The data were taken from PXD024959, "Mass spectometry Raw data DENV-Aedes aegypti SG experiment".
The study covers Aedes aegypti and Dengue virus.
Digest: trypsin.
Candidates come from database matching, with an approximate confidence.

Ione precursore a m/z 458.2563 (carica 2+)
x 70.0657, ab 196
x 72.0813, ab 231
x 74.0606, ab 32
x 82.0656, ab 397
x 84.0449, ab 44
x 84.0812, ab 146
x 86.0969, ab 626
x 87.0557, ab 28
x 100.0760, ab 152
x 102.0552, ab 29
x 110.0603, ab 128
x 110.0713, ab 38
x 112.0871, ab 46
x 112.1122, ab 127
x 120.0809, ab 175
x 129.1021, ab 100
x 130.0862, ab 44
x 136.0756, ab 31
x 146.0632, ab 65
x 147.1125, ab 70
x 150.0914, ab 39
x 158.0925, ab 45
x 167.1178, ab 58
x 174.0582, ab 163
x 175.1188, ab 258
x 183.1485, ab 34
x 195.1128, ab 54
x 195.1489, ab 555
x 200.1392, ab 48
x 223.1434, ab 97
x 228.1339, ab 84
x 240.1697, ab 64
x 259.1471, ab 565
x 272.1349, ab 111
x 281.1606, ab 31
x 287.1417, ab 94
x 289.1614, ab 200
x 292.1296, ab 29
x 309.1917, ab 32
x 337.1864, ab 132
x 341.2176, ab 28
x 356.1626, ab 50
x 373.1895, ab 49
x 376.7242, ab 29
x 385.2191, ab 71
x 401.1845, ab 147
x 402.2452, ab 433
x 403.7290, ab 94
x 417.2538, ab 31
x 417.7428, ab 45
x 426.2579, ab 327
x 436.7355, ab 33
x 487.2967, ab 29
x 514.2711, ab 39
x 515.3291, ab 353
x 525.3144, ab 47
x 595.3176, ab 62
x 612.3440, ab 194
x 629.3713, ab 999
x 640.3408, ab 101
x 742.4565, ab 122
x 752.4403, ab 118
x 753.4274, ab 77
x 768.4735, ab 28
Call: (+26)-M(ox)LNILNR
Estimated probability: 0.80
Could also be: (+26)-M(ox)LNIINR, probability 0.05
The I/L forms fit the peaks equally well.
Peak identities for the leading candidate:
mz,ion
86.0969,immonium L/I
87.0557,immonium N
112.0871,immonium R-17
146.0632,a(1)
158.0925,y(1)-17
174.0582,b(1)
175.1188,y(1)
200.1392,LN-28 internal
223.1434,b(2)-64
228.1339,LN internal
259.1471,a(2)
272.1349,y(2)-17
287.1417,b(2)
289.1614,y(2)
337.1864,b(3)-64
341.2176,LNI internal
373.1895,a(3)
385.2191,y(3)-17
401.1845,b(3)
402.2452,y(3)
426.2579,parent-64^2
514.2711,b(4)
515.3291,y(4)
612.3440,y(5)-17
629.3713,y(5)
742.4565,y(6)